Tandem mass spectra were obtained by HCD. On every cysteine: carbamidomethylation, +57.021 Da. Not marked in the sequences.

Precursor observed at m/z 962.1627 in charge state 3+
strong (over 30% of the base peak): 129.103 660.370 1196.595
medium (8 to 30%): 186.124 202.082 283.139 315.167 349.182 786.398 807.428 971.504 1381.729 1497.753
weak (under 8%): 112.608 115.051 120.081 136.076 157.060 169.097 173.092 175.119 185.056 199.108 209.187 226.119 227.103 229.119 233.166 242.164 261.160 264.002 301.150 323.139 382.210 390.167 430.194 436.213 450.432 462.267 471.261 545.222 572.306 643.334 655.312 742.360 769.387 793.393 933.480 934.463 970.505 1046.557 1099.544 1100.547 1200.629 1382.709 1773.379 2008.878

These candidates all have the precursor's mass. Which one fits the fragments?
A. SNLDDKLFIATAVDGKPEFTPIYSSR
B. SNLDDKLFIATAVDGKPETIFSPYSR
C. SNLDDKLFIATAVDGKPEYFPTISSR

C
The b and y ions that match come to 13 for A, 12 for B and 16 for C.

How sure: very high
Ions assigned: imm(F) = 120.081, imm(Y) = 136.076, internal-AT = 173.092, y1 = 175.119, b2-NH3 = 185.056, internal-GK = 186.124, internal-PT = 199.108, b2 = 202.082, internal-PE = 227.103, internal-LD = 229.119, internal-LF-CO = 233.166, internal-LF = 261.160, internal-DGK = 301.150, b3 = 315.167, y3 = 349.182, internal-PEY = 390.167, b4 = 430.194, y4 = 462.267, b5 = 545.222, y6-NH3 = 643.334, b6-H2O = 655.312, y6 = 660.370, b7 = 786.398, y7 = 807.428, b8 = 933.480, y8 = 970.505, b9 = 1046.557, y9 = 1099.544, y9 M+1 = 1100.547, y10 = 1196.595, b11-H2O = 1200.629, y12 = 1381.729